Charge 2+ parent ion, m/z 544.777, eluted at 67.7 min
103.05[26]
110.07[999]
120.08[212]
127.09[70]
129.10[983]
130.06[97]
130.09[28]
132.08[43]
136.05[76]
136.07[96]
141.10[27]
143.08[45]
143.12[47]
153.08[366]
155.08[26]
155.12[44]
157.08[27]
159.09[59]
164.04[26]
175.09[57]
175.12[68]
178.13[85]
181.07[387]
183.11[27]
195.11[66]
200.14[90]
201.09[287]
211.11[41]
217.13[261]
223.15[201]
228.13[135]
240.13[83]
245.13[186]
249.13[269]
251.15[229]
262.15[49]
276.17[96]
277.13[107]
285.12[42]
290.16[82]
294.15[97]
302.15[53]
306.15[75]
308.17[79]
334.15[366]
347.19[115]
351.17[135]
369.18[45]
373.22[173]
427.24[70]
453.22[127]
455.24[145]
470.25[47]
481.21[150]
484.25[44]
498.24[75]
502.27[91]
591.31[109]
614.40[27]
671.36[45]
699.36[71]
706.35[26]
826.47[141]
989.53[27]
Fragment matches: 347.19 (y3) | 591.31 (y5) | 181.07 (b1) | 294.15 (b2) | 351.17 (b3) | 498.24 (b4) | 201.09 (y2-18) | 153.08 (a1) | 470.25 (a4) | 302.15 (int GFP) | 373.22 (int PFK) | 502.27 (int PFKE) | 110.07 (Imm-H) | 120.08 (Imm-F)
Top candidate: (carb)-HLGFPFKEA, 90%
Share of listed intensity explained: 37%
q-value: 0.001
Protein: Large ribosomal subunit protein uL5 (rplE, Q9L0C8)
Observed mass: 1087.539 Da
Order not shown by the fragments: P5-F6, K7-A9

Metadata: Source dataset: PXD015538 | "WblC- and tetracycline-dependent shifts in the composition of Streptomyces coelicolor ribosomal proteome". The sample material stems from Streptomyces coelicolor A3(2). Sample conditions: strain: A3(2); material: 70S ribosome fraction; genotype: wblC deletion mutant; treatment: tetracycline; dose: 0.25 µg/ml; time: 2 h. Digest: trypsin. Acquisition: HCD on Q Exactive.